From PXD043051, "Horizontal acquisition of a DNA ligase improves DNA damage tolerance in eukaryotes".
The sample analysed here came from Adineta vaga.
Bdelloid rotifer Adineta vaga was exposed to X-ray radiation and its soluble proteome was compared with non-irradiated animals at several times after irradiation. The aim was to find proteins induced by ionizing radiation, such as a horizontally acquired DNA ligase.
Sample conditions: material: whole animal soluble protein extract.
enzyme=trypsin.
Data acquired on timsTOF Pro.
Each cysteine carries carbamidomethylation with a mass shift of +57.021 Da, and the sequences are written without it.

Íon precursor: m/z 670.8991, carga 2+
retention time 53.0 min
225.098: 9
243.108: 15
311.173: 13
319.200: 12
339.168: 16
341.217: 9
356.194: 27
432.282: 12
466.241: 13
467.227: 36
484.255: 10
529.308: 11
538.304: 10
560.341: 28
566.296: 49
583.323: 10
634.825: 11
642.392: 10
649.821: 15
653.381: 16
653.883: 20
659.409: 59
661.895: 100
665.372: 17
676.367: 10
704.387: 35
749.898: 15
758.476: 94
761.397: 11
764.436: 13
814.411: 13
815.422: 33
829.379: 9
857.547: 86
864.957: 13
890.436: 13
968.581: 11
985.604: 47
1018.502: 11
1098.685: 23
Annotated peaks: 319.200 y3, 432.282 y4, 560.341 y5, 659.409 y6, 758.476 y7, 857.547 y8, 985.604 y9, 1098.685 y10, 243.108 b2, 356.194 b3, 484.255 b4, 583.323 b5, 968.581 y9-NH3, 225.098 b2-H2O, 339.168 b3-NH3, 466.241 b4-H2O, 467.227 b4-NH3, 566.296 b5-NH3, 764.436 b7-NH3, 661.895 precursor-H2O 2+, 341.217 int. LQV
Call: QNLQVVVQIATK (secure, 99%)
Mods: none
Molecular formula: C59H105N17O18
Monoisotopic mass: 1339.7823 Da
Share of listed intensity explained: 70%
Backbone bonds with an ion: 8 of 11
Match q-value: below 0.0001
Observed mass: 1339.784 Da
Order not shown by the fragments: Q1-N2, A10-K12